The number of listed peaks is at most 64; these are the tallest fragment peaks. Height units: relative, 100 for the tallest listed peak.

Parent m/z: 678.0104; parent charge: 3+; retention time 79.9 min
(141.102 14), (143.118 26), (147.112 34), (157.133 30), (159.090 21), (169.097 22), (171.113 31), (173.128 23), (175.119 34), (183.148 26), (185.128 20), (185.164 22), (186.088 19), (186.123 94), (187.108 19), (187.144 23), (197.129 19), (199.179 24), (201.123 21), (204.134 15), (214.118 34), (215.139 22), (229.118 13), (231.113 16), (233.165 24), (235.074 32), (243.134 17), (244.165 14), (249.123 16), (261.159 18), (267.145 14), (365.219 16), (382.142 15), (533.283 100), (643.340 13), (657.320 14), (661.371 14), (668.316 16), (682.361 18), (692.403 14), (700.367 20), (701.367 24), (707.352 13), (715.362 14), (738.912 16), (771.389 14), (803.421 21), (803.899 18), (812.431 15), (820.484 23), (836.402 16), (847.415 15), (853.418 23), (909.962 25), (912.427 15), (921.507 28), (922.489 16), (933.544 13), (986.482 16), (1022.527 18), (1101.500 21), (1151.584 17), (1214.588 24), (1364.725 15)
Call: NVLFESKLDTDLYEFAK
Certainty: 90%
Mods: none; Monoisotopic mass: 2031.0201 Da; Error: -5.3 ppm; Observed mass: 2031.009 Da; Order taken from the database: N1-V2, F4-E5, S6-K7, T10-L12, Y13-E14, F15-A16
Peak assignments:
147.112,y1
365.219,y3
657.320,y5
986.482,y8
1101.500,y9
1214.588,y10
715.362,y12²⁺
853.418,y14²⁺
909.962,y15²⁺
214.118,b2
201.123,y2-NH3
186.123,a2

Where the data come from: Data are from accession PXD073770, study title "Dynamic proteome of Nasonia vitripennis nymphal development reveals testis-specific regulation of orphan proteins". Biological source: Nasonia vitripennis. The protease used was trypsin. Measured on Q Exactive HF.